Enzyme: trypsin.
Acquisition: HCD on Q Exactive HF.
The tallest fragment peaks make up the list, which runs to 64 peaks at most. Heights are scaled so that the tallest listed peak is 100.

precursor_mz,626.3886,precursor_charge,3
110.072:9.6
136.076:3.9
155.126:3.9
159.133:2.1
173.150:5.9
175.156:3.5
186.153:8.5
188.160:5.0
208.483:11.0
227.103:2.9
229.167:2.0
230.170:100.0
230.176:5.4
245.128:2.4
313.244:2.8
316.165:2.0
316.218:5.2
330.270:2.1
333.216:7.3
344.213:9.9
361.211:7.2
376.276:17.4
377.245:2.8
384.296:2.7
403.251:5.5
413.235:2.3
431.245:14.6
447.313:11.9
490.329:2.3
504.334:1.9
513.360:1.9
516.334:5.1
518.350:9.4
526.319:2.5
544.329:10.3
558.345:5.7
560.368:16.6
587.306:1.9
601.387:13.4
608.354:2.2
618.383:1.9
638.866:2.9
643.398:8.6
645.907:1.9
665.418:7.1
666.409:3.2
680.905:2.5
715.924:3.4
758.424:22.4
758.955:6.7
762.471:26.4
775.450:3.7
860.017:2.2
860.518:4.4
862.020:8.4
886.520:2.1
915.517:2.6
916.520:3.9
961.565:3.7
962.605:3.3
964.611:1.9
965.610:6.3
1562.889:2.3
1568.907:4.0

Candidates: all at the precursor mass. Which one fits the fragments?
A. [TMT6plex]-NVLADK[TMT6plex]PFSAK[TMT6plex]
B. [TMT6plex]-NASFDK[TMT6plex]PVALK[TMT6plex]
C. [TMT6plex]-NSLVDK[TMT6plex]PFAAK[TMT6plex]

[TMT6plex]-NSLVDK[TMT6plex]PFAAK[TMT6plex], labeled C. The counts of b and y ions that match are 4 for A, 2 for B and 14 for C.

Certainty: almost certain
Annotation: {"230.170": "tag ion", "245.128": "internal PF", "316.165": "internal PFA", "316.218": "a(1)", "333.216": "y(4)^2", "344.213": "b(1)", "376.276": "y(1)", "403.251": "a(2)", "413.235": "b(2)-18", "431.245": "b(2)", "447.313": "y(2)", "516.334": "a(3)", "518.350": "y(3)", "526.319": "b(3)-18", "544.329": "b(3)", "558.345": "b(6)^2", "560.368": "y(6)^2", "643.398": "b(4)", "665.418": "y(4)", "715.924": "b(9)^2", "758.424": "b(5)", "758.955": "y(10)-17^2", "762.471": "y(5)"}